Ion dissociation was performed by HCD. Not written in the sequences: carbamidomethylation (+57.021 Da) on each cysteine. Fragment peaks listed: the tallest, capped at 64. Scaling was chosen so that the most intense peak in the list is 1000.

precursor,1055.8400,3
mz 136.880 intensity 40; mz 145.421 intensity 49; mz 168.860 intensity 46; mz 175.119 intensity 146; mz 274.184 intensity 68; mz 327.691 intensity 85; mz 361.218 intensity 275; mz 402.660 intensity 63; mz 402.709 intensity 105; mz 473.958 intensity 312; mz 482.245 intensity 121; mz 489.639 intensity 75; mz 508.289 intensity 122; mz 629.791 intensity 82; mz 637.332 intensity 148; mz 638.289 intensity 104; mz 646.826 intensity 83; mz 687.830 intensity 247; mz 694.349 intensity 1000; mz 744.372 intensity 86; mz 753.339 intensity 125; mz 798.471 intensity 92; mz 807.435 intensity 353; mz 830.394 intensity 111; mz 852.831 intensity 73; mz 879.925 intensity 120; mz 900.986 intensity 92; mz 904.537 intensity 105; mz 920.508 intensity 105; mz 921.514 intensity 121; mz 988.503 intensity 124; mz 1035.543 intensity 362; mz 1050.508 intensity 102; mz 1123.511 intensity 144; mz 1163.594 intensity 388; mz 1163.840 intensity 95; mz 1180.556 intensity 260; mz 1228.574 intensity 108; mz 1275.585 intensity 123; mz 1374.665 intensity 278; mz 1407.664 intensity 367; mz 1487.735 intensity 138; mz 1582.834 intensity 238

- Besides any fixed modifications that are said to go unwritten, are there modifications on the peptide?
  The answer is no.

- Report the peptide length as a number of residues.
  It contains 30 residues.

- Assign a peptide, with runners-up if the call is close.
  SLYHELSTAGSEVIGDVDEGADLLGEFSVR (99%)

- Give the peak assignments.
  - y1, 175.119
- y2, 274.184
- y3, 361.218
- y4, 508.289
- y5, 637.332
- y6, 694.349
- y7, 807.435
- y8, 920.508
- y9, 1035.543
- y11, 1163.594
- y12 2+, 646.826
- y13, 1407.664
- b7, 830.394
- b12, 1275.585
- b12 2+, 638.289
- b13, 1374.665
- b13 2+, 687.830
- b14, 1487.735
- b14 2+, 744.372
- b17 2+, 879.925
- b22 2+, 1123.511
- y8 isotope, 921.514

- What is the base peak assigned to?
  What appears at m/z 694.349 is y6, namely the last 6 residues (GEFSVR), charge 1+.

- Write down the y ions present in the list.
  y1, y2, y3, y4, y5, y6, y7, y8, y9, y11, y12 and y13.